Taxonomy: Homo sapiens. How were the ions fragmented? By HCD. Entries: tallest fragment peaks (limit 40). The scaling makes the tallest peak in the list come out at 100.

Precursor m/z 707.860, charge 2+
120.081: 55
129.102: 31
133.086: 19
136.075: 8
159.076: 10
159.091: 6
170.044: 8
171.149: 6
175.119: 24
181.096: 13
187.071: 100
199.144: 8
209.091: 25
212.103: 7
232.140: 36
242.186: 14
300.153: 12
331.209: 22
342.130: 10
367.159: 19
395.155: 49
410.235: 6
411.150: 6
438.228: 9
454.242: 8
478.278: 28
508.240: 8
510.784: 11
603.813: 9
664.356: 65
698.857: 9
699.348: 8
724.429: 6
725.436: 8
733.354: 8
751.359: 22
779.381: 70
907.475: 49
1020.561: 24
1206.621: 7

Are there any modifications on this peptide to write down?
Yes. What should be reported: cyclisation to pyroglutamate on the N-terminus.

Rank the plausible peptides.
(pyro)-QPGELKDWFVGR
Posterior probability: 0.99
Other candidates: n/a

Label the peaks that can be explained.
ion	m/z
imm(F)	120.081
int GE-CO	159.076
imm(W)	159.091
y_1	175.119
a_2	181.096
int GE	187.071
b_2	209.091
y_2	232.140
int LK	242.186
int GEL	300.153
y_3	331.209
a_4	367.159
b_4	395.155
y_7^2	454.242
y_4	478.278
b_5	508.240
y_8^2	510.784
y_10^2	603.813
y_5	664.356
parent-H2O^2	698.857
parent-NH3^2	699.348
b_7-H2O	733.354
b_7	751.359
y_6	779.381
y_7	907.475
y_8	1020.561
y_10	1206.621